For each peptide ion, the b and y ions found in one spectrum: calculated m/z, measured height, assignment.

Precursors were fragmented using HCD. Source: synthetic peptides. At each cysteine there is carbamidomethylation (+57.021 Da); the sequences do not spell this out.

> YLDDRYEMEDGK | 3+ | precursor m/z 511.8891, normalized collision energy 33
147.113 150 y1
204.134 659 y2
277.155 70 b2
319.161 190 y3
448.204 60 y4
514.229 150 y8++
571.743 490 y9++
579.244 90 y5
629.256 999 y10++
663.310 10 b5
685.798 569 y11++
708.287 20 y6
871.350 30 y7
955.416 20 b7

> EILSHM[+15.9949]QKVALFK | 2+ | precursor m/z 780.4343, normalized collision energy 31
147.113 357 y1
243.134 619 b2
294.181 999 y2
356.218 95 b3
407.265 357 y3
478.302 404 y4
559.313 357 y9++
577.371 166 y5
580.309 143 b5
602.829 690 y10++
633.847 119 b11++
659.371 547 y11++
705.466 71 y6
707.382 143 b12++
715.913 119 y12++
727.344 238 b6
833.524 190 y7
855.403 95 b7
980.560 285 y8
983.498 71 b8
1082.566 95 b9
1117.619 190 y9
1153.603 166 b10
1204.651 214 y10
1266.688 238 b11
1413.756 71 b12

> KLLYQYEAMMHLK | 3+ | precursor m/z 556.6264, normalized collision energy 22
147.113 91 y1
242.186 79 b2
260.197 102 y2
323.700 170 b5++
330.172 68 y5++
355.270 159 b3
365.691 272 y6++
397.256 91 y3
405.231 57 b6++
430.212 114 y7++
469.753 182 b7++
505.271 182 b8++
511.744 204 y8++
518.334 159 b4
528.296 386 y4
575.773 45 y9++
646.392 465 b5
657.305 148 y10++
659.337 454 y5
704.841 136 b11++
713.846 261 y11++
730.374 999 y6
761.383 114 b12++
770.389 443 y12++
809.456 329 b6
859.416 375 y7
938.498 159 b7
1009.535 125 b8
1022.480 170 y8
1140.576 34 b9

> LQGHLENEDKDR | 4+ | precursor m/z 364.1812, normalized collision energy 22
175.119 71 y1
209.624 71 y3++
242.150 71 b2
267.138 285 y4++
290.146 107 y2
385.851 214 y9+++
388.680 143 y6++
404.858 999 y10+++
418.241 71 y3
447.544 820 y11+++
453.202 178 y7++
509.744 285 y8++
533.268 71 y4
578.273 107 y9++
606.784 36 y10++
662.310 71 y5

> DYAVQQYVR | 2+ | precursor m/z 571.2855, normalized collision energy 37
175.119 270 y1
274.187 100 y2
279.098 999 b2
350.135 380 b3
437.251 150 y3
449.203 10 b4
565.309 230 y4
693.368 569 y5
792.436 360 y6
863.473 430 y7

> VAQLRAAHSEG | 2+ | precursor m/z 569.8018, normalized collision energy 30
171.113 190 b2
292.114 250 y3
299.171 150 b3
424.248 999 b8++
429.173 250 y4
467.764 899 b9++
484.749 230 y9++
520.268 410 y10++
532.286 739 b10++
568.357 100 b5
639.394 80 b6
710.431 679 b7
727.348 130 y7
840.432 200 y8
847.490 579 b8
934.522 70 b9
968.491 220 y9
1039.528 120 y10

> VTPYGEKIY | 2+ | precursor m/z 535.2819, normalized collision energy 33
182.081 220 y1
201.123 220 b2
295.165 50 y2
423.260 80 y3
435.224 999 y7++
485.748 40 y8++
552.303 20 y4
609.324 260 y5
772.388 310 y6
869.440 340 y7
888.483 10 b8
970.488 20 y8

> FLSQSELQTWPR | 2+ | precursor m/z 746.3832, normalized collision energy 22
261.160 500 b2
272.172 999 y2
348.192 111 b3
458.251 500 y3
476.250 166 b4
559.299 389 y4
563.282 111 b5
572.791 111 y9++
616.307 943 y10++
672.849 111 y11++
687.357 389 y5
692.325 111 b6
800.441 333 y6
805.409 166 b7
929.484 222 y7
933.468 166 b8
1016.516 611 y8
1034.515 166 b9
1144.575 111 y9
1220.595 222 b10
1231.607 666 y10

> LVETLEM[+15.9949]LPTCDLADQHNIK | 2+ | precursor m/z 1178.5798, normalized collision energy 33
213.160 230 b2
342.202 80 b3
374.240 80 y3
443.250 210 b4
511.299 240 y4
556.334 60 b5
639.357 240 y5
685.377 220 b6
706.335 190 y12++
754.384 100 y6
825.421 90 y7
832.412 200 b7
938.505 190 y8
1053.532 80 y9
1411.663 999 y12

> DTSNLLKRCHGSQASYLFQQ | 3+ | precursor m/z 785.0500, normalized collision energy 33
147.076 839 y1
217.082 120 b2
275.135 170 y2
418.157 90 b4
422.203 70 y3
531.241 140 b5
613.309 50 b10++
641.820 50 b11++
644.325 40 b6
685.336 50 b12++
749.365 200 b13++
784.884 320 b14++
785.383 300 y6
828.400 559 b15++
909.931 999 b16++
928.521 20 b8
966.473 869 b17++
1040.007 260 b18++
1104.037 80 b19++
1225.611 50 b10

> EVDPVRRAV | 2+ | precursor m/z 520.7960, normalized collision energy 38
118.086 20 y1
229.118 30 b2
300.701 30 y5++
345.224 30 y3
349.227 999 y6++
406.741 40 y7++
426.738 20 b7++
456.275 40 y8++
462.257 60 b8++
696.367 20 b6
697.447 20 y6

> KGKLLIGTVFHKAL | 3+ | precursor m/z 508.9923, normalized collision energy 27
132.102 446 y1
186.124 170 b2
203.139 340 y2
234.650 138 y4++
270.697 117 b5++
308.184 489 y5++
327.239 340 b6++
331.234 584 y3
355.750 43 b7++
357.719 298 y6++
406.274 117 b8++
408.242 202 y7++
427.303 159 b4
436.753 404 y8++
455.808 138 b9++
468.293 702 y4
493.295 181 y9++
529.342 21 b10++
540.387 489 b5
549.837 53 y10++
597.872 223 b11++
606.379 117 y11++
615.361 999 y5
653.471 234 b6
661.919 276 b12++
697.438 191 b13++
698.937 436 y13++
710.492 128 b7
714.430 244 y6
811.540 234 b8
815.477 138 y7
872.499 500 y8
910.608 106 b9
985.583 85 y9
1057.677 43 b10
1098.667 32 y10

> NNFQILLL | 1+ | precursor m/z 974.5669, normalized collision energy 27
229.093 300 b2
245.186 30 y2
358.270 10 y3
376.162 410 b3
471.354 20 y4
504.220 849 b4
599.413 60 y5
617.304 999 b5
730.388 709 b6
746.481 20 y6
843.472 290 b7